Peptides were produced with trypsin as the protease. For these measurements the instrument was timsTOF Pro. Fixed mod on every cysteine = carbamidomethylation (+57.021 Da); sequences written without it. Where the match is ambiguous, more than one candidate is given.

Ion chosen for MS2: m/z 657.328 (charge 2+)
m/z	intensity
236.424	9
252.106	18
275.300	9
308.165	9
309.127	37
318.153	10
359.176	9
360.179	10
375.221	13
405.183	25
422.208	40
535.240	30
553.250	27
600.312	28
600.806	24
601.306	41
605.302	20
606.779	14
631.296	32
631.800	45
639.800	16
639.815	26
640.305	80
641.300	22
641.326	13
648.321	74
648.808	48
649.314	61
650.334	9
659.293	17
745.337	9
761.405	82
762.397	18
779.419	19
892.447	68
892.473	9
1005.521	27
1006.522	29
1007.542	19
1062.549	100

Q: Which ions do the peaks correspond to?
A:
ion	m/z
y5	535.240
y6 +L	648.321
y7 +L	761.405
y8 +M	892.447
y9 +I	1005.521
y10 +G	1062.549
y11 2+ +H	600.312
b2 +NH	252.106
b3 +G	309.127
b4 +I	422.208
b5 +M	553.250
b7 +LL	779.419
y6-NH3	631.296
b4-NH3	405.183
b6-NH3	649.314
b7-NH3	762.397
precursor-NH3 2+	648.808
y9 13C	1006.522

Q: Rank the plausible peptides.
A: NHGIMLLSASDR, 99%

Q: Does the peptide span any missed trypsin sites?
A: There are none.

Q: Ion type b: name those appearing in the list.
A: b2, b3, b4, b5 and b7.

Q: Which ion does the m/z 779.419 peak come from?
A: The signal at m/z 779.419 is annotated b7: the first 7 residues (NHGIMLL), charge 1+.